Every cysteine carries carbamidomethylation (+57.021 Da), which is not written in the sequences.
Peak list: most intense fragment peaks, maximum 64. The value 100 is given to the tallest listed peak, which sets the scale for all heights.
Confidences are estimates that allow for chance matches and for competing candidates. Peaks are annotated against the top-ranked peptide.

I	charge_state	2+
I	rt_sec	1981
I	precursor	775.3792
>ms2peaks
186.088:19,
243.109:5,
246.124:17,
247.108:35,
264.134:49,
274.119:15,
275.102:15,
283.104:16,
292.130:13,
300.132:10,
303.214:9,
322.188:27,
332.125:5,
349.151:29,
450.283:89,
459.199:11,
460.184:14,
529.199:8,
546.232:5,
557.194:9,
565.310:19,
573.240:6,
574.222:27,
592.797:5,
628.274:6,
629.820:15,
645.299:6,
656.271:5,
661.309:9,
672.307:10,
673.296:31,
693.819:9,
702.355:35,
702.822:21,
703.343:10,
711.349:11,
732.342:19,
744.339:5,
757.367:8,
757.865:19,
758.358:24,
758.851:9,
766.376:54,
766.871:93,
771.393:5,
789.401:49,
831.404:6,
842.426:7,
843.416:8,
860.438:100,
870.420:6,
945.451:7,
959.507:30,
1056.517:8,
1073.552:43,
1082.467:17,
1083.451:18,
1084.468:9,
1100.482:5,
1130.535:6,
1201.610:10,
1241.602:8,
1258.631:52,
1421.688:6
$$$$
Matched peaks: 303.214 y2 +RK; 450.283 y3 +F; 565.310 y4 +D; 789.401 y6 +SH; 860.438 y7 +A; 959.507 y8 +V; 1073.552 y9 +N; 1201.610 y10 +Q; 1258.631 y11 +G; 629.820 y11²⁺; 1421.688 y12 +Y; 711.349 y12²⁺; 292.130 b2 +QY; 349.151 b3 +G; 1100.482 b10; 771.393 y6-H2O; 842.426 y7-H2O; 843.416 y7-NH3; 1056.517 y9-NH3; 592.797 y10-NH3²⁺; 1241.602 y11-NH3; 274.119 b2-H2O; 275.102 b2-NH3; 332.125 b3-NH3; 459.199 b4-H2O; 460.184 b4-NH3; 573.240 b5-H2O; 574.222 b5-NH3; 672.307 b6-H2O; 673.296 b6-NH3; 744.339 b7-NH3; 1082.467 b10-H2O; 1083.451 b10-NH3; 693.819 b12-NH3²⁺; 264.134 a2; 766.376 p-H2O²⁺; 766.871 p-NH3²⁺; 186.088 int. GQ; 243.109 int. QN; 300.132 int. GQN
Putative IDs:
  QYGQNVASHDFRK (very high, 99%)
Chemical formula: C67H100N22O21
Calculated mass: 1548.7433 Da
Precursor mass error: +0.3 ppm
Intensity explained: 74%
Protein match: Egg-specific protein (693022, Q17219)
Protein's organism: Bombyx mori
Measured neutral mass: 1548.744 Da
Order not shown by the fragments: S8-H9, R12-K13

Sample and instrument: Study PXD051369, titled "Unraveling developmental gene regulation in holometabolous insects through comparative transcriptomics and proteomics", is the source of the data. organism=Bombyx mori. Proteolysis: trypsin. MS instrument: Orbitrap Exploris 480 | fragmentation: HCD.